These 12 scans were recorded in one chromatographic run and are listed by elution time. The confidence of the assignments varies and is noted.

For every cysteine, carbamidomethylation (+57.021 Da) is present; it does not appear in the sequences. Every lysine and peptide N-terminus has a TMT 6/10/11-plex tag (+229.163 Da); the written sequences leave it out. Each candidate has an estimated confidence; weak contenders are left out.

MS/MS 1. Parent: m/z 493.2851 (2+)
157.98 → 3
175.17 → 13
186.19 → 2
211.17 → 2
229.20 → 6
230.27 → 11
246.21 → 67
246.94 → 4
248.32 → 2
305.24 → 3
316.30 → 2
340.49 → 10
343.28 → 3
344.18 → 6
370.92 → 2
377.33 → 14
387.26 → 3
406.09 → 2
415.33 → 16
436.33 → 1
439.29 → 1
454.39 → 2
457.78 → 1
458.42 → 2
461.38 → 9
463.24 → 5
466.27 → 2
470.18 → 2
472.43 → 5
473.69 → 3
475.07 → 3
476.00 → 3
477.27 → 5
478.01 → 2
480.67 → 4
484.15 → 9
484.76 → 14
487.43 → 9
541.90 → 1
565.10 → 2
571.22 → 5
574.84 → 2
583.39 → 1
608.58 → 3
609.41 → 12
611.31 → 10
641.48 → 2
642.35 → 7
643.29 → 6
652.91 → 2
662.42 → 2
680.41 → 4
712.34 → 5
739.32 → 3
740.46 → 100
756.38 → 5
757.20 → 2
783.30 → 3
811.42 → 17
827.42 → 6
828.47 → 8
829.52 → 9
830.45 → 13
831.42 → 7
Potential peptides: {"NAPVEAR": 0.55}
Measured neutral mass: 984.556 Da
Fragment ions: y1 at 175.17, y2 at 246.21, y5 at 571.22, y6 at 642.35, b1 at 344.18, b2 at 415.33, b4 at 611.31, b5 at 740.46, b6 at 811.42, a1 at 316.30, a2 at 387.26

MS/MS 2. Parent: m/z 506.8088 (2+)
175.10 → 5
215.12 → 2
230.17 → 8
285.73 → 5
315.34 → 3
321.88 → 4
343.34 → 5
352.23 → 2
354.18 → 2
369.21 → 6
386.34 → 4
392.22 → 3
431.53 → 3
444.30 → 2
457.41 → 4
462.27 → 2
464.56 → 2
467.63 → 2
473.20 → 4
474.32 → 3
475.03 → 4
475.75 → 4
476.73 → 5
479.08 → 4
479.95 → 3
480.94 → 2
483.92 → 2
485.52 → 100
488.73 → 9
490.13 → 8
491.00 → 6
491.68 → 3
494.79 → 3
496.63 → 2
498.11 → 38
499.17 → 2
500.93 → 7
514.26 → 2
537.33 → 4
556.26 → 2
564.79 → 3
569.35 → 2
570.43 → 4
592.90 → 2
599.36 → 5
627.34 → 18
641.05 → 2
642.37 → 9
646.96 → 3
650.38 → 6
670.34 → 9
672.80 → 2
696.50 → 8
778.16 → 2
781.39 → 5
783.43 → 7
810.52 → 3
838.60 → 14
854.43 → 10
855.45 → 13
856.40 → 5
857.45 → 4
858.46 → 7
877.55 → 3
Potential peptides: {"LNGIPNR": 0.60}
Measured neutral mass: 1011.603 Da
Fragment ions: y1 at 175.10, y3 at 386.34, y5 at 556.26, y6 at 670.34, b1 at 343.34, b2 at 457.41, b3 at 514.26, b4 at 627.34, b6 at 838.60, y3-NH3 at 369.21, a4 at 599.36, a6 at 810.52, p-H2O++ at 498.11

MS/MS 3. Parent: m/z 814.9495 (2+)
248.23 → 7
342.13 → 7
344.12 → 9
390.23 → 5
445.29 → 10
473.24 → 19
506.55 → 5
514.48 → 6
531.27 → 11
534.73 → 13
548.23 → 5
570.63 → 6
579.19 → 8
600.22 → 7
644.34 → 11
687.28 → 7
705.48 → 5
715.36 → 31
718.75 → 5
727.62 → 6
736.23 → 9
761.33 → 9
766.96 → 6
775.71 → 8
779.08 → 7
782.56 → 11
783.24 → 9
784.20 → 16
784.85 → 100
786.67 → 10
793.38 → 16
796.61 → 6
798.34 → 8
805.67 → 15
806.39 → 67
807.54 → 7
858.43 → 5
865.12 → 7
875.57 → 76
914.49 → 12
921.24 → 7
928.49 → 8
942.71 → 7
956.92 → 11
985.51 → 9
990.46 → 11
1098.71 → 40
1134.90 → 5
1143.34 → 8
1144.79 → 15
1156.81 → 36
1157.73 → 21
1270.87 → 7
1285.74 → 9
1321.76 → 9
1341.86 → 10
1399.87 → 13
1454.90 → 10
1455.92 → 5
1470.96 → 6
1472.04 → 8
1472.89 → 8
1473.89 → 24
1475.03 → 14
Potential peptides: {"NEGNAVNTGAIALR": 0.98}
Precursor error: -0.0 ppm; From protein: DNA replication licensing factor MCM5 (PAPYR_8296, A0ABQ8UGL9); Measured neutral mass: 1627.884 Da
Fragment ions: y9 at 914.49, y10 at 985.51, y12 at 1156.81, y13 at 1285.74, b1 at 344.12, b2 at 473.24, b4 at 644.34, b5 at 715.36, b7 at 928.49, b11 at 1270.87, b12 at 1341.86, b13 at 1454.90, b6-H2O at 796.61, a2 at 445.29, a5 at 687.28, a6 at 786.67, p-H2O++ at 806.39, b13 iso1 at 1455.92

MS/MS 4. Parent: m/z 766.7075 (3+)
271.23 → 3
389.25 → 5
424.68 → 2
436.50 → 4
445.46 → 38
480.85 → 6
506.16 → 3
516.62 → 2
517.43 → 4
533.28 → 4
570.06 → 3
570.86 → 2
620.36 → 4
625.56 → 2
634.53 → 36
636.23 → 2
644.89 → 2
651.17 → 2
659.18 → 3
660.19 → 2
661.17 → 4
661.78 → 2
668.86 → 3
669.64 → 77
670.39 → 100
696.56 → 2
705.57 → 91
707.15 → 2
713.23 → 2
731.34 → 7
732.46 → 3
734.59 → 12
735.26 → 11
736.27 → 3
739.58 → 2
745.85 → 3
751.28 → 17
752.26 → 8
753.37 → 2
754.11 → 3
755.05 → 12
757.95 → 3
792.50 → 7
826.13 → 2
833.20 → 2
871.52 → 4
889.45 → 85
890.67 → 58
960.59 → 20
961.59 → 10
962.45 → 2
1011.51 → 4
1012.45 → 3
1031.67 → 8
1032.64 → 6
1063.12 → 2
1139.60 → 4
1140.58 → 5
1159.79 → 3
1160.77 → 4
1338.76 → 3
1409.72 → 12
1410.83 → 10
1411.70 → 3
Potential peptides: {"GGEM[Oxidation]MPYQQAAPGTTSSALR": 0.85, "GGEMM[Oxidation]PYQQAAPGTTSSALR": 0.15}
Precursor error: +1.0 ppm; From protein: V-type proton ATPase subunit a (PAPYR_10425, A0ABQ8U8U1); Measured neutral mass: 2297.101 Da
Fragment ions (best match): y5 at 533.28, y6 at 634.53, y7 at 735.26, y8 at 792.50, y9 at 889.45, y10 at 960.59, y10++ at 480.85, y11 at 1031.67, y11++ at 516.62, y12 at 1159.79, b4 at 620.36, b5 at 751.28, b7 at 1011.51, b8 at 1139.60, b10 at 1338.76, b10++ at 669.64, b11 at 1409.72, b11++ at 705.57, b12++ at 754.11, y2-NH3 at 271.23, y9-H2O at 871.52, a3 or y9++ at 445.46, y7 iso1 at 736.27, b5 iso1 at 752.26, y10 iso1 at 961.59, y11 iso1 at 1032.64, b11 iso1 at 1410.83

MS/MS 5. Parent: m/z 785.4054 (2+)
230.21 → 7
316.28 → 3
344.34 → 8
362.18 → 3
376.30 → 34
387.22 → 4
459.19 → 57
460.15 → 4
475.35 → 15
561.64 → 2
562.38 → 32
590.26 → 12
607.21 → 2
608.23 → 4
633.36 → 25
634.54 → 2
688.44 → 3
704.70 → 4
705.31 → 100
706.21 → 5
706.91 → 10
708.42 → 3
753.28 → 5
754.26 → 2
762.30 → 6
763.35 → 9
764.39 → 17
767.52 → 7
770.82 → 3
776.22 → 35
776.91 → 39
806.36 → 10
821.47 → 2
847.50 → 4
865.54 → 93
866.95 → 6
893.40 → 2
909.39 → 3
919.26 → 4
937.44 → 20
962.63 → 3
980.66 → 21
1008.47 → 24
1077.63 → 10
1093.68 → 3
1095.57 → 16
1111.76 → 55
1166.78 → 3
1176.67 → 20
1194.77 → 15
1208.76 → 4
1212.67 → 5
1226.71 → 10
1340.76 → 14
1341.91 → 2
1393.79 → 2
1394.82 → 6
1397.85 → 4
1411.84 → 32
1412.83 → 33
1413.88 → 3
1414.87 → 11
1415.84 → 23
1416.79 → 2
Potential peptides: {"NDMDTMASVK": 0.99}
Precursor error: +1.2 ppm; From protein: Uncharacterized protein (PAPYR_757, A0ABQ8UYV0); Measured neutral mass: 1568.796 Da
Fragment ions: y1 at 376.30, y2 at 475.35, y4 at 633.36, y5 at 764.39, y6 at 865.54, y7 at 980.66, y8 at 1111.76, y9 at 1226.71, b1 at 344.34, b2 at 459.19, b3 at 590.26, b4 at 705.31, b5 at 806.36, b6 at 937.44, b7 at 1008.47, b8 at 1095.57, b9 at 1194.77, y6-H2O at 847.50, y7-H2O at 962.63, y8-H2O at 1093.68, y9-H2O at 1208.76, b4-NH3 at 688.44, b6-H2O at 919.26, b8-H2O at 1077.63, b9-H2O at 1176.67, a1 at 316.28, a6 at 909.39, y3 or a3 at 562.38, p-H2O++ at 776.22, b2 iso1 at 460.15, y4 iso1 at 634.54, b4 iso1 at 706.21

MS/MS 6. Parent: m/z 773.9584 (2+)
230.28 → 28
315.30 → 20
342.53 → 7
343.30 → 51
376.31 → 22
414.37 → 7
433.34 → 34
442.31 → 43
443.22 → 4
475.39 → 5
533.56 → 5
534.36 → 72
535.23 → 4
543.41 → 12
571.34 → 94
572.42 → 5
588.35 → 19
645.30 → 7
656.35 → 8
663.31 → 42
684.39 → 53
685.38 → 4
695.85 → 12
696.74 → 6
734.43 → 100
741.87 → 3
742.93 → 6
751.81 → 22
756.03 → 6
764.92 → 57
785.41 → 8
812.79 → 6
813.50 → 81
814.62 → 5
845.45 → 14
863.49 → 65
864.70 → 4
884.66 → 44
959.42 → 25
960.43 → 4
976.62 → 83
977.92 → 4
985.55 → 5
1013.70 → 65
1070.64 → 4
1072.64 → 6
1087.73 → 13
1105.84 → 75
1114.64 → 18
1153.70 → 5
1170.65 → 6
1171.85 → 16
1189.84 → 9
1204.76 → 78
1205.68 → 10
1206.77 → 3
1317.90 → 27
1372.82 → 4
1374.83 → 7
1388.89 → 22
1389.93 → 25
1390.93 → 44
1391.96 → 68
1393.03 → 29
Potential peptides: {"IDLNWSRGK": 0.45}
Measured neutral mass: 1545.902 Da
Fragment ions: y1 at 376.31, y2 at 433.34, y6 at 976.62, y8 at 1204.76, b1 at 343.30, b3 at 571.34, b7 at 1114.64, b8 at 1171.85, y5-NH3 at 845.45, y7-NH3 at 1072.64, b8-H2O at 1153.70, a1 at 315.30, a3 at 543.41, p-H2O++ at 764.92, y8 iso1 at 1205.68

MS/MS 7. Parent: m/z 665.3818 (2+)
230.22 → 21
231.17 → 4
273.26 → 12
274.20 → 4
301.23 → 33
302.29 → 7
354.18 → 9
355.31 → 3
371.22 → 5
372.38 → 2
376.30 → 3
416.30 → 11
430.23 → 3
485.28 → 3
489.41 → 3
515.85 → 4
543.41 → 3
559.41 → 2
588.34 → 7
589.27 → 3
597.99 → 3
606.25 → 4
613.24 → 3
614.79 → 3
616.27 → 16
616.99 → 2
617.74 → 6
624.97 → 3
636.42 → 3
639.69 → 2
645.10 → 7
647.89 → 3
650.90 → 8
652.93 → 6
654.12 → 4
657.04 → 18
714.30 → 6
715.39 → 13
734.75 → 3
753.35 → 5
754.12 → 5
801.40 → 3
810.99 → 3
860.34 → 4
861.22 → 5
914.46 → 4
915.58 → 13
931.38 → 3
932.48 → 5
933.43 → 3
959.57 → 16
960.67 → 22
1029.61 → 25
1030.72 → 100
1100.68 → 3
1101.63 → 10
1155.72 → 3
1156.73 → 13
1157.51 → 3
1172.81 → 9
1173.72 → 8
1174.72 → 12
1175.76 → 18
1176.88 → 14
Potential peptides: {"APSMPFVPVR": 0.99}
Precursor error: +1.0 ppm; From protein: Tryptophanyl-tRNA synthetase (PAPYR_6245, A0ABQ8UFU8); Measured neutral mass: 1328.749 Da
Fragment ions: y3 at 371.22, y8 at 932.48, y9 at 1029.61, b1 at 301.23, b3 at 485.28, b4 at 616.27, b6 at 860.34, b7 at 959.57, b9 at 1155.72, y3-NH3 at 354.18, y8-H2O at 914.46, y8-NH3 at 915.58, a1 at 273.26, a4 at 588.34, y3-NH3 iso1 at 355.31, y8 iso1 at 933.43

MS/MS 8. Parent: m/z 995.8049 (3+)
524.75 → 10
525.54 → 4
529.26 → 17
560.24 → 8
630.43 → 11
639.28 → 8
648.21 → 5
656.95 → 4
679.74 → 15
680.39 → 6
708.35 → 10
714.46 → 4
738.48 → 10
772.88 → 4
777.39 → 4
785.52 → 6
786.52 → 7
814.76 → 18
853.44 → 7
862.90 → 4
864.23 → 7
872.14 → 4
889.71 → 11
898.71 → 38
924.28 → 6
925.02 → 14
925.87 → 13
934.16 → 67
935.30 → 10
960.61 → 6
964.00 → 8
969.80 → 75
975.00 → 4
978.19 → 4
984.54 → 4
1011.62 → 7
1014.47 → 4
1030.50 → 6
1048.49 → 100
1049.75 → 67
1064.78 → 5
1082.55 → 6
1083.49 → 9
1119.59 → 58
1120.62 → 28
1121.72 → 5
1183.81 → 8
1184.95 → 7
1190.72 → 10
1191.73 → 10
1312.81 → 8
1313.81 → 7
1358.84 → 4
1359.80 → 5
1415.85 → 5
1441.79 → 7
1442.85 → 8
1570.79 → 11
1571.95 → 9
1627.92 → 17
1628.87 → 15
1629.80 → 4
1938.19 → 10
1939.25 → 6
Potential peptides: {"FYVVDASATEEEGPAAAPSSM[Oxidation]TPEQR": 0.99}
Precursor error: +0.5 ppm; From protein: E3 ubiquitin-protein ligase HERC2 (PAPYR_6903, A0ABQ8UH86); Measured neutral mass: 2984.393 Da
Fragment ions: y4 at 529.26, y5 at 630.43, y6 at 777.39, y9 at 1048.49, y9++ at 524.75, y10 at 1119.59, y10++ at 560.24, y11 at 1190.72, y13 at 1358.84, y13++ at 679.74, y14 at 1415.85, y14++ at 708.35, y15++ at 772.88, b3 at 639.28, b4 at 738.48, b5 at 853.44, b7 at 1011.62, b8 at 1082.55, b9 at 1183.81, b10 at 1312.81, b11 at 1441.79, b12 at 1570.79, b13 at 1627.92, b13++ at 814.76, b14++ at 862.90, b15++ at 898.71, b16++ at 934.16, b17 at 1938.19, b17++ at 969.80, y9-H2O at 1030.50, b8-H2O at 1064.78, b15-H2O++ at 889.71, b16-H2O++ at 925.02, b17-H2O++ at 960.61, y10 iso1 at 1120.62, b9 iso1 at 1184.95, b10 iso1 at 1313.81, b12 iso1 at 1571.95, b13 iso1 at 1628.87, b17 iso1 at 1939.25

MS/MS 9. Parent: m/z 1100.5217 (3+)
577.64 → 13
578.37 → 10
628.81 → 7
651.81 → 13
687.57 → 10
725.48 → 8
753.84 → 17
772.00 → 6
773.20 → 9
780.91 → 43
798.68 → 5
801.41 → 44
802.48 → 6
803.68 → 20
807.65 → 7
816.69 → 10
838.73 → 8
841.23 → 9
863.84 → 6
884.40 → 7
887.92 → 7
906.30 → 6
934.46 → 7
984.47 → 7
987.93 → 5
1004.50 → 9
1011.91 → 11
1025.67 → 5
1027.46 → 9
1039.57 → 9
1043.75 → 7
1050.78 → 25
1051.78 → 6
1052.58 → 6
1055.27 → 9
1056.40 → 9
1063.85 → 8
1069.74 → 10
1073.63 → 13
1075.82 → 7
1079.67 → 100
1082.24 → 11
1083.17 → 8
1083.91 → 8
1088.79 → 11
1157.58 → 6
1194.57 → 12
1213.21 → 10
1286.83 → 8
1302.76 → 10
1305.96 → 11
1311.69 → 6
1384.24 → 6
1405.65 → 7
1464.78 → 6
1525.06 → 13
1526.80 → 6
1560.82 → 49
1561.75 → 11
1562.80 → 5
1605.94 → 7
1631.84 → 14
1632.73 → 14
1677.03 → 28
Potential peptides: {"LCALNPEAGFFGVAPGTSNESNGNAM[Oxidation]AAMR": 0.35, "LCALNPEAGFFGVAPGTSNESNGNAMAAM[Oxidation]R": 0.25}
Measured neutral mass: 3298.543 Da
Fragment ions (best match): y15 at 1526.80, b4 at 687.57, b5 at 801.41, b7 at 1027.46, b10 at 1302.76, b13 at 1605.94, b14 at 1677.03, y9-NH3 at 934.46, y5-NH3 or b9++ at 578.37, y16-H2O++ or b13++ at 803.68, b5 iso1 at 802.48

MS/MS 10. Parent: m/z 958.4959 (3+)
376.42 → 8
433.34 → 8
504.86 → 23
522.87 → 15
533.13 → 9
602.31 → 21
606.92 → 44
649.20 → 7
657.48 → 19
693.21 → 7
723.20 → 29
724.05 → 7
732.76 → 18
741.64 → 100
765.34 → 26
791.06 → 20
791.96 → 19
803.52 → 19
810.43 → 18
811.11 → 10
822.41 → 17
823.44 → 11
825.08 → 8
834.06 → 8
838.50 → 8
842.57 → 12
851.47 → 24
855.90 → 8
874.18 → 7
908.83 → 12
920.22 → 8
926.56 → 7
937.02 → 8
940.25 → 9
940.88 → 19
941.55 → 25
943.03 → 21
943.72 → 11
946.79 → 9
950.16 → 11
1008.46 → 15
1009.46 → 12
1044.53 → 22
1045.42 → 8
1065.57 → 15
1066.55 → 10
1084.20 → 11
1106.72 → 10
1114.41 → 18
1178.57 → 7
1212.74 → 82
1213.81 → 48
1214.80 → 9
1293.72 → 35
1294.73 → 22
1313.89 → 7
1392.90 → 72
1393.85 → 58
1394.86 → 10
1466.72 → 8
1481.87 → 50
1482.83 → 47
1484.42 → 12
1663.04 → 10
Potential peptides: no peptide assigned
Measured neutral mass: 2872.466 Da

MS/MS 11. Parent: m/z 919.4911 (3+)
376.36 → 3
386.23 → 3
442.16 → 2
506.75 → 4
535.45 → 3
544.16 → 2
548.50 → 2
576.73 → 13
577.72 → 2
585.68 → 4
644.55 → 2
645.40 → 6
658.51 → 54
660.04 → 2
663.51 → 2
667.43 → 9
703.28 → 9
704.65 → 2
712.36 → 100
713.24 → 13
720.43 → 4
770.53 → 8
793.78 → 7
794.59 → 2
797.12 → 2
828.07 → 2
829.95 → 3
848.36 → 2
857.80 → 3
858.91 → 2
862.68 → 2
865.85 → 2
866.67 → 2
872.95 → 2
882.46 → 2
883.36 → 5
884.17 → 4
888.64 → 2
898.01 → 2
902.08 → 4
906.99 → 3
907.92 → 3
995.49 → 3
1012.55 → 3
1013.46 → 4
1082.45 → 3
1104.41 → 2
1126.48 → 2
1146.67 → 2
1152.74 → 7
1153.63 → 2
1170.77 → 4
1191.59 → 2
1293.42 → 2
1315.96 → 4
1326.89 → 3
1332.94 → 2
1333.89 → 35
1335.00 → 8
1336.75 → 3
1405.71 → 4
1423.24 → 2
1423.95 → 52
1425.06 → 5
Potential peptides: unidentified
Measured neutral mass: 2755.451 Da

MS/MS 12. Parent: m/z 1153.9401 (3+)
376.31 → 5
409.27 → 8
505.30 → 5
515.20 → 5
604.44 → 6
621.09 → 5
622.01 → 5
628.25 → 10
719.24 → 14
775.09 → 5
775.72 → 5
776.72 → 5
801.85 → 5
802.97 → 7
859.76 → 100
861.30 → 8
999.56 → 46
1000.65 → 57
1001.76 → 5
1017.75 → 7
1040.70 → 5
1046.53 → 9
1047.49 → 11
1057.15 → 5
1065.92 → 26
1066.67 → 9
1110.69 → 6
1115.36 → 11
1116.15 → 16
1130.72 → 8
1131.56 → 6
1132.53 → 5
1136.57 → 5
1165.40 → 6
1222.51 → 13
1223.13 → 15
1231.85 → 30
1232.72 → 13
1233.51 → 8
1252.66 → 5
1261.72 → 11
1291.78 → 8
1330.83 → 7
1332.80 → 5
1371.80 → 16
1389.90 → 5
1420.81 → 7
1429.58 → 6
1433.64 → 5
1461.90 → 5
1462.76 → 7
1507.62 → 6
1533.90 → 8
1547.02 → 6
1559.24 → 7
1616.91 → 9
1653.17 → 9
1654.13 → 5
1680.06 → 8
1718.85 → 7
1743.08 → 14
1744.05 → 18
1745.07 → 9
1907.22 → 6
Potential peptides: {"DMQDTFFMKDPALMVTMPAGGLVEK": 0.99}
Precursor error: +1.6 ppm; From protein: phenylalanine--tRNA ligase (PAPYR_1320, A0ABQ8UX44); Measured neutral mass: 3458.798 Da
Fragment ions: y1 at 376.31, y2 at 505.30, y8 at 999.56, y9 at 1130.72, y10 at 1231.85, y11 at 1330.83, y12 at 1461.90, y15 at 1743.08, b4 at 719.24, b9++ at 801.85, b10++ at 859.76, b14++ at 1065.92, b15++ at 1115.36, b24-H2O++ at 1533.90, b17-H2O++ or b17-NH3++ at 1222.51, y9 iso1 at 1131.56, y10 iso1 at 1232.72, y15 iso1 at 1744.05

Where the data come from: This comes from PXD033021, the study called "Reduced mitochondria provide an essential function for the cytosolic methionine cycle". The sample material stems from Paratrimastix pyriformis. Sample conditions: material: cells; tmt channels: differential centrifugation subcellular fractions (LOPIT). Proteolysis: trypsin. Mass spectrometer Orbitrap Fusion, fragmentation CID. Fragment m/z values are accurate only to about 0.5.